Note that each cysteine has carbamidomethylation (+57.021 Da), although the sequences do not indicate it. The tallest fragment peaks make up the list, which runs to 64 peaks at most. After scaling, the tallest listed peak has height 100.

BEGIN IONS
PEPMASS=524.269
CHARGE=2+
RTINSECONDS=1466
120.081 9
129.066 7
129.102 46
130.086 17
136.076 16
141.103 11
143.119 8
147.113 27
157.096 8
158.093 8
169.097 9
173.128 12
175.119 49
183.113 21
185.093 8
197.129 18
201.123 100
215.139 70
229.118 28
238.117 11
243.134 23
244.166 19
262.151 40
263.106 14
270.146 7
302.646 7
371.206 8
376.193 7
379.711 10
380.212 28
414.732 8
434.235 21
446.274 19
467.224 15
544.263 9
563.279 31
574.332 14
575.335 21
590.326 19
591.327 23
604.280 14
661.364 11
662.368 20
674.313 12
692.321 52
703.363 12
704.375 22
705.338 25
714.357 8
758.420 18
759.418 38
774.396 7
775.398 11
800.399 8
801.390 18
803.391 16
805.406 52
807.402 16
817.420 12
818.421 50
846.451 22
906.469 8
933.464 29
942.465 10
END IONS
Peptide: EIIEETGTR
Probability: 99%
PTMs: none
Calculated mass: 1046.5244 Da
Matched intensity: 24%
Cleavages seen: 5 of 8
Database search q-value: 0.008
Order not shown by the fragments: E1-I2, T6-T8
Ions assigned:
y1-NH3 158.093
y1 175.119
a2 215.139
b2 243.134
y4 434.235
y5 563.279
y6-H2O 674.313
y6 692.321
y7 805.406

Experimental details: Sample details: organism: Metallosphaera javensis and Candidatus Micrarchaeota ARM-1; material: whole cells; treatment: co-culture with symbiont ARM-1. The protein sample was treated with trypsin for digestion. Fragment spectra were generated by HCD and measured on Orbitrap Exploris 480.